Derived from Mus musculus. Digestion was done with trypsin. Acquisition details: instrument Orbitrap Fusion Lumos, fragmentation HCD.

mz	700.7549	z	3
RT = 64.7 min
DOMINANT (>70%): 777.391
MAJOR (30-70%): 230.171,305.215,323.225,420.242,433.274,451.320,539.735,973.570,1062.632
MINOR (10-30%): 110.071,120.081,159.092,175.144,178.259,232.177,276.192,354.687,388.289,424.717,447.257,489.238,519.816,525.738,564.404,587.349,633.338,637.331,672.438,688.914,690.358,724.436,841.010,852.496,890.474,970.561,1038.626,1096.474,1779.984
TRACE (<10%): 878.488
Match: (tmtpro)-DWK(tmtpro)PLQC(cam)LK(tmtpro)
Probability: 0.99
PTMs: a TMTpro tag on the N-terminus, a TMTpro tag on K3, carbamidomethylation on C7 and a TMTpro tag on K9 | Elemental formula: C78[13C]21H161N17[15N]6O23S | Precursor mass error: +2.2 ppm | Cleavages seen: 6 of 8 | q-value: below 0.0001 | Protein: Clustered mitochondria protein homolog (Cluh, Q5SW19) | Protein positions: 208-216 | Taxon: Mus musculus | Measured neutral mass: 2099.243 Da | Residues the ladder does not order: W2-K3, P4-L5
Fragment annotation: 159.092 imm(W) | 305.215 whole tag | 420.242 b(1) | 451.320 y(1) | 519.816 b(3)++ | 564.404 y(2) | 688.914 b(6)++ | 724.436 y(3) | 841.010 y(8)++ | 852.496 y(4) | 1038.626 b(3) | 1062.632 y(6)